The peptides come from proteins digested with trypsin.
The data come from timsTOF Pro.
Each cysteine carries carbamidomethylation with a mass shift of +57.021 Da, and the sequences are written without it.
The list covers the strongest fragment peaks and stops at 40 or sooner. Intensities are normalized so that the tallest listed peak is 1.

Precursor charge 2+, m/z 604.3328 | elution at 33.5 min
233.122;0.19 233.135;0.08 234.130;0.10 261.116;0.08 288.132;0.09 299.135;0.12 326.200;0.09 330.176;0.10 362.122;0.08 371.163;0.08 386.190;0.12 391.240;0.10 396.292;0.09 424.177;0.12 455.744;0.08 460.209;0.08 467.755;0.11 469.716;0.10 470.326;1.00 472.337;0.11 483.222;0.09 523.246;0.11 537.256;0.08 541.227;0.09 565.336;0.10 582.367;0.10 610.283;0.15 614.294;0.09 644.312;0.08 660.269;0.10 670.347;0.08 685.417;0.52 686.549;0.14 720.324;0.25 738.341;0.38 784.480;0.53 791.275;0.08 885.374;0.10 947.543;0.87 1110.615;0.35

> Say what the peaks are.
y4	470.326
y6 +SQ	685.417
y7 +V	784.480
y8 +Y	947.543
y9 +Y	1110.615
b2 +PY	261.116
b3 +Y	424.177
b4 +V	523.246
b5 +S	610.283
b6 +Q	738.341
b6-H2O	720.324
a2	233.122

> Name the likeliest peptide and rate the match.
PYYVSQPLLK
Conf.: 0.99